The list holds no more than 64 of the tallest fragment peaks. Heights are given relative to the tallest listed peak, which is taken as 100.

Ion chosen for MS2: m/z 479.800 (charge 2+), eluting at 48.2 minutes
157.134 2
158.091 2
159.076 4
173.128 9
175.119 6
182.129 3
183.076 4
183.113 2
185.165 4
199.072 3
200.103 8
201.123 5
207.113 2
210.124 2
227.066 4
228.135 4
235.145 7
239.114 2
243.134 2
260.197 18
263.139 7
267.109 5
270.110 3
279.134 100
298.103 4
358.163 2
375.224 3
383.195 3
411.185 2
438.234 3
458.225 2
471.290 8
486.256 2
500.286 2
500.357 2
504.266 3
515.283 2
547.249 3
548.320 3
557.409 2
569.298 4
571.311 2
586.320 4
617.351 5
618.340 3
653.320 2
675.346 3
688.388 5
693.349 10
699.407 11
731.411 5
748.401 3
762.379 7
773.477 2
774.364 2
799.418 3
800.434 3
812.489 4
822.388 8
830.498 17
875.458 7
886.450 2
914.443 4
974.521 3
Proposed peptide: KGESLALLK - 0.99
Formula: C43H79N11O13
Calculated mass: 957.5859 Da
Share of listed intensity explained: 19%
Cleavages seen: 6 of 8
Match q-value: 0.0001
From protein: Uncharacterized lipoprotein aq_1806 (aq_1806, O67672)
Location: 101-109
Neutral mass: 957.585 Da
Assigned peaks: 260.20 [y2] | 773.48 [y7] | 830.50 [y8] | 515.28 [b5] | 586.32 [b6] | 699.41 [b7] | 812.49 [b8] | 569.30 [b6-NH3] | 471.29 [precursor-NH3++]
Apparently also in the isolation window: AQVYVLSKEEGGR [z=3] - 175.12 [y1] | 200.10 [b2] | 547.25 [y5] | 675.35 [y6] | 762.38 [y7] | 875.46 [y8] | 974.52 [y9]

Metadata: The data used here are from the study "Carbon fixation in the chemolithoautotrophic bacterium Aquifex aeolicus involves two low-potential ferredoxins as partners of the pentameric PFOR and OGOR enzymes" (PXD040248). Sample species: Aquifex aeolicus. Conditions of this sample: strain: VF5; material: cells; medium: SME mineral medium with thiosulfate under H2/CO2; time: late exponential phase; extract: total protein extract (5% SDS), S-Trap digestion. The enzyme used for digestion was trypsin. Acquisition: HCD on Q Exactive.